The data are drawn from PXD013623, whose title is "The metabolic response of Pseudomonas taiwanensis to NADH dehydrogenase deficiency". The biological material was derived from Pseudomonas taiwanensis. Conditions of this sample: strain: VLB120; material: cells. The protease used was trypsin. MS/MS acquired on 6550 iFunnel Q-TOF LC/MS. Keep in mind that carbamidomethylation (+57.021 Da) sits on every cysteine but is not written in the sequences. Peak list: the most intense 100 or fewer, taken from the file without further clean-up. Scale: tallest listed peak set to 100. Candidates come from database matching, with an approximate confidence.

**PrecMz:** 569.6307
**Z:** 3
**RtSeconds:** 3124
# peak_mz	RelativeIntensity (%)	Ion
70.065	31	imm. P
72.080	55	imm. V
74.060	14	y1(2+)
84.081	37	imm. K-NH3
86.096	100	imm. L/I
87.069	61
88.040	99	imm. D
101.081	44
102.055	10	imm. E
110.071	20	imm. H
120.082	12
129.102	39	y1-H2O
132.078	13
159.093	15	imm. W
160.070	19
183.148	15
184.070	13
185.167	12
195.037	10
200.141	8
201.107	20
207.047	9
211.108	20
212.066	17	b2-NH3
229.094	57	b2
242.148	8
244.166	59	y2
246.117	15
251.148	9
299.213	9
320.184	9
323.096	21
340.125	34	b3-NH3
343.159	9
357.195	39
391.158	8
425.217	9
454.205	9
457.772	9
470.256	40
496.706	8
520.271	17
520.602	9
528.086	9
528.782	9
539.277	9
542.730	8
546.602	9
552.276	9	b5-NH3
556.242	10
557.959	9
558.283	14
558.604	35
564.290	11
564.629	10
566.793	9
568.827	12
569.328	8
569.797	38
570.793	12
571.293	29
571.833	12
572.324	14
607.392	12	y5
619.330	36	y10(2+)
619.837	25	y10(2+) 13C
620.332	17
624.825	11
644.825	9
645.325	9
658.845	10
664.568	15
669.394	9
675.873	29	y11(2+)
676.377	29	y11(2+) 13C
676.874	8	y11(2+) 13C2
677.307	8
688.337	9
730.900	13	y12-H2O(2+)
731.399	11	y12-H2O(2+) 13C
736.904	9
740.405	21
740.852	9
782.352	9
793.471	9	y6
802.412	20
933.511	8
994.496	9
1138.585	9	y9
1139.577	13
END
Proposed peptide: NNQIVDETWHLLPK
Assignment confidence: 0.50
Lower-ranked matches: NNQLVDETWHLLPK [0.50]
The I/L forms fit the peaks equally well.
Precursor neutral mass: 1705.870 Da